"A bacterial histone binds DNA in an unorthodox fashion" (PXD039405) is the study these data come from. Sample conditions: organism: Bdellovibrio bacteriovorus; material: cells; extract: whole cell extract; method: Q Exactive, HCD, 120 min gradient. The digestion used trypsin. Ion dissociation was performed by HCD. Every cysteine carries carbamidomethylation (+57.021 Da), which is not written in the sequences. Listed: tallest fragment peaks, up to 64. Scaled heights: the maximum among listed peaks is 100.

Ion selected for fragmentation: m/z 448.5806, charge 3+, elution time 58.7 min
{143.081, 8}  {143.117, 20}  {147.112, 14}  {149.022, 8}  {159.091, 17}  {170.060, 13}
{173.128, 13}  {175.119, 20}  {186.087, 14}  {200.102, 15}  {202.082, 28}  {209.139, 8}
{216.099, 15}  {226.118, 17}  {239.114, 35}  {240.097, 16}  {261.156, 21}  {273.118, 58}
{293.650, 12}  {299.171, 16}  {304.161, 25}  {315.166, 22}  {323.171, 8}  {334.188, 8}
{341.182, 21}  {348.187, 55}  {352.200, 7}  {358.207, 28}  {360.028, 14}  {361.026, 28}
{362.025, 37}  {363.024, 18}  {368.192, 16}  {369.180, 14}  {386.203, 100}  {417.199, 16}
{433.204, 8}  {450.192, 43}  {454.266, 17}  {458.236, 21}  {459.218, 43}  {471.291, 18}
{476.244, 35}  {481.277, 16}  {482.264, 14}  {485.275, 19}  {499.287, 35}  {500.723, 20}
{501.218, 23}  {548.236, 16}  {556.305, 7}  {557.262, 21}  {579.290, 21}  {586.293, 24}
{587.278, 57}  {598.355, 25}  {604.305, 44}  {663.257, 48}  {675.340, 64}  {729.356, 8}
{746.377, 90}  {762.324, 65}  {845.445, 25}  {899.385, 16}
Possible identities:
1) LSNALVAAQQSNK | 0.99
Formula: C56H98N18O20; Theoretical neutral mass: 1342.7205 Da; Error: -0.4 ppm; Intensity explained: 59%; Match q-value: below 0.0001; Measured neutral mass: 1342.720 Da; Order taken from the database: L1-N3
Peak annotations:
{143.081, 8}(int AA)  {143.117, 20}(?)  {147.112, 14}(y1)  {149.022, 8}(?)  {159.091, 17}(?)  {170.060, 13}(?)
{173.128, 13}(a2)  {175.119, 20}(?)  {186.087, 14}(int NA)  {200.102, 15}(int AQ)  {202.082, 28}(int SN)  {209.139, 8}(?)
{216.099, 15}(int QS)  {226.118, 17}(?)  {239.114, 35}(?)  {240.097, 16}(?)  {261.156, 21}(y2)  {273.118, 58}(int SNA)
{293.650, 12}(y5-H2O^2+)  {299.171, 16}(int NAL)  {304.161, 25}(?)  {315.166, 22}(b3)  {323.171, 8}(?)  {334.188, 8}(?)
{341.182, 21}(?)  {348.187, 55}(y3)  {352.200, 7}(?)  {358.207, 28}(a4)  {360.028, 14}(?)  {361.026, 28}(?)
{362.025, 37}(?)  {363.024, 18}(?)  {368.192, 16}(b4-H2O)  {369.180, 14}(b4-NH3)  {386.203, 100}(b4)  {417.199, 16}(?)
{433.204, 8}(?)  {450.192, 43}(?)  {454.266, 17}(?)  {458.236, 21}(y4-H2O)  {459.218, 43}(y4-NH3)  {471.291, 18}(a5)
{476.244, 35}(y4)  {481.277, 16}(b5-H2O)  {482.264, 14}(b5-NH3)  {485.275, 19}(?)  {499.287, 35}(b5)  {500.723, 20}(?)
{501.218, 23}(?)  {548.236, 16}(?)  {556.305, 7}(?)  {557.262, 21}(?)  {579.290, 21}(?)  {586.293, 24}(y5-H2O)
{587.278, 57}(y5-NH3)  {598.355, 25}(b6)  {604.305, 44}(y5)  {663.257, 48}(?)  {675.340, 64}(y6)  {729.356, 8}(y7-NH3)
{746.377, 90}(y7)  {762.324, 65}(?)  {845.445, 25}(y8)  {899.385, 16}(?)
Looks chimeric with: GGILTHVDDEER (3+), giving 175.119 -> y1, 304.161 -> y2, 433.204 -> y3, 663.257 -> y5, 762.324 -> y6, 899.385 -> y7